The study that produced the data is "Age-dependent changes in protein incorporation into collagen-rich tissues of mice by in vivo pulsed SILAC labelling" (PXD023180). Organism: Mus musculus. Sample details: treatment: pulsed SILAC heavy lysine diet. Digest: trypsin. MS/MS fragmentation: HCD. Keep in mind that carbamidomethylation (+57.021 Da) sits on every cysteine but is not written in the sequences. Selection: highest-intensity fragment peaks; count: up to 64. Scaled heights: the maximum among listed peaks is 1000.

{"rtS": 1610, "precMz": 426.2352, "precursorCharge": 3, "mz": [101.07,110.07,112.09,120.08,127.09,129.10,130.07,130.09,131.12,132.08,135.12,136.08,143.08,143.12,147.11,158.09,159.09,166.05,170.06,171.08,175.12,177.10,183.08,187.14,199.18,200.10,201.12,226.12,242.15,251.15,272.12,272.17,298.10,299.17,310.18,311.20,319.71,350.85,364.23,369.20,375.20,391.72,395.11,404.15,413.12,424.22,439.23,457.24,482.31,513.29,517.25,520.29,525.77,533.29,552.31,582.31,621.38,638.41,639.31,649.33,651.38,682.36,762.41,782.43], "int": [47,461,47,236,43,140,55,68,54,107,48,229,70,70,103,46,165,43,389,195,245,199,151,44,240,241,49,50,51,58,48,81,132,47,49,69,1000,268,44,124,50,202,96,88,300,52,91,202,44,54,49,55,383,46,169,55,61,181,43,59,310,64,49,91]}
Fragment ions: 175.12: y(1) +R; 272.17: y(2) +P; 638.41: y(5) +PLR; 319.71: y(5)^2; 457.24: y(7)^2 +CD; 525.77: y(8)^2 +H; 350.85: y(8)^3; 582.31: y(9)^2 +I; 364.23: b(3) +LIH; 158.09: y(1)-17; 621.38: y(5)-17; 311.20: y(5)-17^2; 517.25: y(8)-17^2; 199.18: a(2); 413.12: internal-HCD; 110.07: imm. H; 112.09: imm. R-17
ID: LIHCDPLRPR (99%)
Formula: C55H93N19O14S
Precursor mass error: -2.5 ppm
Intensity explained: 43%
Cleavages seen: 6 of 9
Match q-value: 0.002
Protein's organism: Mus musculus
Measured neutral mass: 1275.684 Da